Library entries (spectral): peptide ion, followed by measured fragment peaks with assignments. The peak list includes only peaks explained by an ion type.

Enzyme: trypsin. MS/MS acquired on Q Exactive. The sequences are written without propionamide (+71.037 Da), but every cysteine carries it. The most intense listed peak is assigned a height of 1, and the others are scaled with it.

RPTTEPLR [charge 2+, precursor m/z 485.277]
{102.06, 0.021} E immonium
{112.09, 0.202} R-NH3 immonium
{157.11, 0.366} y1-H2O
{158.09, 0.148} y1-NH3
{171.11, 0.032} internal-PT-CO
{175.12, 0.940} y1
{183.15, 0.055} internal-PL-CO
{199.11, 0.032} internal-PT
{211.14, 0.048} internal-PL
{237.14, 0.053} b2-NH3
{254.16, 0.049} b2
{271.18, 0.043} y2-NH3
{284.15, 0.025} b5-H2O++
{341.68, 0.044} b6++
{368.23, 0.194} y3-NH3
{385.26, 0.542} y3
{407.23, 0.125} y7++
{429.20, 0.023} internal-PTTE
{476.27, 0.289} prec-H2O++
{476.77, 1.000} prec-NH3++
{514.30, 0.040} y4
{526.25, 0.036} internal-PTTEP
{557.31, 0.167} a5
{567.29, 0.044} b5-H2O
{568.27, 0.154} b5-NH3
{585.30, 0.703} b5
{615.35, 0.102} y5
{682.35, 0.041} b6
{716.40, 0.149} y6
{767.44, 0.330} a7
{778.42, 0.044} b7-NH3
{795.44, 0.287} b7
{813.45, 0.631} y7
Estimated probability: 99%

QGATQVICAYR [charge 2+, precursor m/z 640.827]
{101.07, 0.200} a1
{136.08, 0.176} Y immonium
{145.10, 0.127} internal-AT-CO
{155.08, 0.088} internal-AT-H2O
{158.09, 0.135} a2
{168.08, 0.280} b2-H2O
{169.06, 0.107} b2-NH3
{173.09, 0.112} internal-AT
{175.12, 0.467} y1
{186.09, 0.285} b2
{212.10, 0.202} internal-TQ-H2O
{230.11, 0.187} internal-TQ
{239.11, 0.148} b3-H2O
{240.10, 0.252} b3-NH3
{257.12, 0.260} b3
{321.16, 0.104} y2-NH3
{338.18, 0.141} y2
{340.16, 0.206} b4-H2O
{341.14, 0.241} b4-NH3
{358.17, 0.117} b4
{409.22, 0.216} y3
{468.22, 0.094} b5-H2O
{469.20, 0.171} b5-NH3
{567.29, 0.086} b6-H2O
{568.28, 0.148} b6-NH3
{583.27, 0.723} y4
{631.82, 0.840} prec-H2O++
{696.35, 1.000} y5
{795.42, 0.804} y6
{906.45, 0.176} y7-NH3
{923.48, 0.459} y7
{1024.53, 0.450} y8
{1095.56, 0.242} y9
{1152.58, 0.162} y10
Estimated probability: 99%

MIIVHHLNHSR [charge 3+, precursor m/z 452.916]
{104.05, 0.292} M immonium
{110.07, 1.000} H immonium
{158.09, 0.119} y1-NH3
{175.12, 0.459} y1
{209.14, 0.080} internal-VH-CO
{217.14, 0.878} a2
{237.14, 0.252} internal-VH
{245.13, 0.134} b2
{262.15, 0.074} y2
{275.13, 0.071} internal-HH
{350.22, 0.141} internal-IVH
{382.20, 0.319} y6++
{450.73, 0.433} y7++
{500.27, 0.162} y8++
{513.25, 0.199} y4
{556.81, 0.208} y9++
{613.35, 0.078} y10++
{626.34, 0.352} y5
{763.40, 0.463} y6
{900.45, 0.154} y7
Estimated probability: 99%

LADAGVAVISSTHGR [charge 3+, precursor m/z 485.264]
{110.07, 1.000} H immonium
{157.13, 0.856} a2
{175.12, 0.652} y1
{185.13, 0.504} b2
{228.13, 0.363} internal-AGV
{244.09, 0.326} internal-DAG
{300.16, 0.159} b3
{343.16, 0.128} internal-DAGV
{379.20, 0.200} y7++
{557.28, 0.195} y5
{644.31, 0.707} y6
{757.40, 0.784} y7
{856.47, 0.389} y8
{927.50, 0.578} y9
Estimated probability: 99%

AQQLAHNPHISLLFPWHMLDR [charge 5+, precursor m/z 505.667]
{101.07, 0.105} Q immonium
{110.07, 0.865} H immonium
{120.08, 1.000} F immonium
{157.13, 0.109} internal-LA-CO
{159.09, 0.155} W immonium
{173.13, 0.209} internal-IS-CO
{175.12, 0.442} y1
{183.08, 0.190} b2-NH3
{185.13, 0.110} internal-LA
{200.10, 0.209} b2
{201.12, 0.275} internal-IS
{207.12, 0.087} internal-PH-CO
{227.18, 0.084} internal-LL
{235.12, 0.092} internal-PH
{252.11, 0.084} internal-HN
{256.14, 0.171} internal-PW-CO
{284.14, 0.162} internal-PW
{314.21, 0.178} internal-ISL
{336.17, 0.383} y5++
{403.23, 0.209} y3
{421.20, 0.106} internal-PWH
{429.21, 0.133} y6++
{477.73, 0.600} y7++
{499.25, 0.134} b9++
{534.27, 0.623} y4
{551.27, 0.254} y8++
{555.79, 0.131} b10++
{590.31, 0.121} b11-H2O++
{599.31, 0.122} b11++
{646.85, 0.096} b12-H2O++
{671.33, 0.755} y5
{857.41, 0.323} y6
{954.46, 0.753} y7
{1101.54, 0.169} y8
Estimated probability: 99%